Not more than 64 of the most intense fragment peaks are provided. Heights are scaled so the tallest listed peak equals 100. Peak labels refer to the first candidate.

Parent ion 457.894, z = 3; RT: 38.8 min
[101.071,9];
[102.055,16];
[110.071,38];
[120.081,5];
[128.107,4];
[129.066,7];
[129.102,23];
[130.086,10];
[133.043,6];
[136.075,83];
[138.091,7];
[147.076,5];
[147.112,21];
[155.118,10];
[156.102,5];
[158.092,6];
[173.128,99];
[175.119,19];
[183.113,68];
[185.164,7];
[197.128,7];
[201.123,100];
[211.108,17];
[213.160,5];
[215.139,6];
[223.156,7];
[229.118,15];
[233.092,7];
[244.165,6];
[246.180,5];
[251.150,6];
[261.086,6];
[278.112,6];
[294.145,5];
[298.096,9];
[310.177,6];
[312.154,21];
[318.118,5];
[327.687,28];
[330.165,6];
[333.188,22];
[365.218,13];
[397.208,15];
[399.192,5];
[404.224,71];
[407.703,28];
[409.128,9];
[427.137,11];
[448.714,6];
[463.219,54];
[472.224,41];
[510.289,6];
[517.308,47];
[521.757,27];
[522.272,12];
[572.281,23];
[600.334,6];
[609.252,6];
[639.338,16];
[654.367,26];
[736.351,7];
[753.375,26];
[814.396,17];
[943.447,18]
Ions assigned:
* 175.119 = y1
* 333.188 = y3
* 404.224 = y4
* 517.308 = y5
* 654.367 = y6
* 327.687 = y6^2
* 814.396 = y7
* 407.703 = y7^2
* 943.447 = y8
* 472.224 = y8^2
* 521.757 = y9^2
* 572.281 = y10^2
* 229.118 = b2
* 330.165 = b3
* 158.092 = y1-NH3
* 399.192 = y7-NH3^2
* 463.219 = y8-H2O^2
* 211.108 = b2-H2O
* 312.154 = b3-H2O
* 102.055 = a1
* 201.123 = a2
* 101.071 = internal-AG-CO
* 129.066 = internal-AG
* 223.156 = internal-HI-CO
* 251.150 = internal-HI
* 298.096 = internal-C(cam)H
* 409.128 = internal-EC(cam)H-H2O
* 427.137 = internal-EC(cam)H
* 110.071 = immonium H
* 133.043 = immonium C(cam)
Best match: EVTVEC(cam)HIAGTR (secure)
Elemental formula: C56H94N18O20S
Calculated monoisotopic mass: 1370.6612 Da
Backbone bonds with an ion: 9 of 11
Source protein: Sodium/potassium-transporting ATPase subunit beta-3 (Atp1b3, P97370)
Taxon: Mus musculus
Neutral mass: 1370.660 Da
Order not shown by the fragments: E1-V2, G10-T11

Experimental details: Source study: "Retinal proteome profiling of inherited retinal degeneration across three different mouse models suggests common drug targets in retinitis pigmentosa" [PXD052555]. Sample source (organism): Mus musculus. The sample: material: retina; genotype: wild type; health: healthy; time: postnatal day 38; setting: dark rearing to postnatal day 28, then cyclic light rearing for 9 days; sex: male. Protein digestion was performed with trypsin. Which instrument and fragmentation? Q Exactive and HCD.